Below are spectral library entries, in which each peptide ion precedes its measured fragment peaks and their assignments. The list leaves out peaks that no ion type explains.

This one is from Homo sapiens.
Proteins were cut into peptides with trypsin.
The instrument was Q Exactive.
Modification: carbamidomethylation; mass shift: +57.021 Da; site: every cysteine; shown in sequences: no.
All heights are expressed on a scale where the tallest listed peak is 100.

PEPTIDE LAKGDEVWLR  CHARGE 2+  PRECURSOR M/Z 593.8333
84.045   11 (imm(E-H2O))
84.081   49 (imm(K-NH3))
86.097   100 (imm(L/I))
102.055   10 (imm(E))
157.133   12 (a2+)
175.119   21 (y1+)
185.128   6 (b2+)
474.284   4 (y3+)
493.259   9 (y8-NH3++)
501.770   28 (y8++)
537.287   10 (y9++)
702.391   10 (y5+)
817.425   6 (y6+)
874.440   44 (y7+)
1002.535   11 (y8+)
Conf.: near certain, 99%